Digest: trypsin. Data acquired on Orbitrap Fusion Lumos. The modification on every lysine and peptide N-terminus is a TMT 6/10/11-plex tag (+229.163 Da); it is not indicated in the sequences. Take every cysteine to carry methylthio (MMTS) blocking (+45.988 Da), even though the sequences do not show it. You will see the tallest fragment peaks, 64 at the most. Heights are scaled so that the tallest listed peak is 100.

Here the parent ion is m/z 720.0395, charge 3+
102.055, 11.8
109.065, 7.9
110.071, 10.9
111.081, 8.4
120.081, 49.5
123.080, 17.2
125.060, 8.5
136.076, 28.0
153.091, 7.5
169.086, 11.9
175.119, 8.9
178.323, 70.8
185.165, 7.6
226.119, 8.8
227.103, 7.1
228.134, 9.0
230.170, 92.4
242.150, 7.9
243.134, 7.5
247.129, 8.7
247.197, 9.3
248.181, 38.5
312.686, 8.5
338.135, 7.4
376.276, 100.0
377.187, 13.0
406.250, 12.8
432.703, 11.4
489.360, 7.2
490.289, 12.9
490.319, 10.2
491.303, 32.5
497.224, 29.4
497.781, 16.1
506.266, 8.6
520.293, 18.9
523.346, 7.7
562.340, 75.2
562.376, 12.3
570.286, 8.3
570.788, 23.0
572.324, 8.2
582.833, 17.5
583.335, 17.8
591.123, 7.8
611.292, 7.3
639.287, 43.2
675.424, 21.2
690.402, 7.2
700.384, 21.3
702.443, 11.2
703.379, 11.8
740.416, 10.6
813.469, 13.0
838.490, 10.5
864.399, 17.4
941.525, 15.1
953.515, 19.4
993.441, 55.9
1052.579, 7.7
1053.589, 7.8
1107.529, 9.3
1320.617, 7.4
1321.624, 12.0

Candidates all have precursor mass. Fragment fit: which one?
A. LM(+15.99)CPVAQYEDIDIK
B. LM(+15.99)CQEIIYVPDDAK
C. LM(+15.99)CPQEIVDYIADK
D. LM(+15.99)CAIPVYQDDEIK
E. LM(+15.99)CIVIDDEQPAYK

Chosen: C (LM(+15.99)CPQEIVDYIADK). Matched b and y ions stand at 4 for A, 4 for B, 13 for C, 5 for D and 3 for E.

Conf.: secure, 99%
Fragment assignments: {"imm(E)": 102.055, "imm(Y)": 136.076, "cleaved tag": 230.170, "y1": 376.276, "b2": 490.289, "y2": 491.303, "y3": 562.340, "y8(2+)": 583.335, "a3": 611.292, "b3": 639.287, "y4": 675.424, "y10-NH3(2+)": 703.379, "y5": 838.490, "b5": 864.399, "y6": 953.515, "b6": 993.441, "y7": 1052.579, "y7 13C": 1053.589, "b9": 1320.617, "b9 13C": 1321.624}